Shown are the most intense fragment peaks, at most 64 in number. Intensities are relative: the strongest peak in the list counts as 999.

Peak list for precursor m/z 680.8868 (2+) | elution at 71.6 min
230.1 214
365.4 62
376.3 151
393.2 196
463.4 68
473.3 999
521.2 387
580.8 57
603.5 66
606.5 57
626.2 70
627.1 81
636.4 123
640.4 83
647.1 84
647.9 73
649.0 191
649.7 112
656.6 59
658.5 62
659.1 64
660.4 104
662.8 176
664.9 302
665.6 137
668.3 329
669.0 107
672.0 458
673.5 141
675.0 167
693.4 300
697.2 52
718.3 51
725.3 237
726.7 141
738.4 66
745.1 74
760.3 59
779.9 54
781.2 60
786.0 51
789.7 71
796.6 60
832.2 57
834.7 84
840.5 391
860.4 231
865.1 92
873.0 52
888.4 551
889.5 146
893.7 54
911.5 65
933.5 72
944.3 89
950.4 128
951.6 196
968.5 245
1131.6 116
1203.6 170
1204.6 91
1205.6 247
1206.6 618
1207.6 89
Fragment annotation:
ion	m/z
y1	376.3
y2	473.3
y3	636.4
y4	693.4
y5	840.5
y6	968.5
b1	393.2
b2	521.2
b3	668.3
b4	725.3
b5	888.4
y6-NH3	951.6
a3	640.4
a5	860.4
prec-H2O++	672.0
b5 M+1	889.5
Interpretation: [+229.1629]-YQFGYPK[+229.1629] (confident)
PTMs: a TMT 6/10/11-plex tag on the N-terminus and a TMT 6/10/11-plex tag on K7; Calculated monoisotopic mass: 1359.7593 Da; Explained intensity: 49%; Bonds covered: 6 of 6; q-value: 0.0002; From protein: Galactose-3-O-sulfotransferase 4 (GAL3ST4, Q96RP7); Protein positions: 103-109; Organism: Homo sapiens; Neutral mass: 1359.759 Da

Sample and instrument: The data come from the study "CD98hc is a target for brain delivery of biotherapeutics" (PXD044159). Sampled organism(s): Homo sapiens. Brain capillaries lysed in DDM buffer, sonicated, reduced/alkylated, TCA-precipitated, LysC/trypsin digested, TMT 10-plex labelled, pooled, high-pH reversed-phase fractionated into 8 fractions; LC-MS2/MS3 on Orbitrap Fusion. Cleaved with trypsin. The spectra come from Orbitrap Fusion, and fragmentation was by CID. Fragment masses are of low resolution, good to about 0.5 m/z.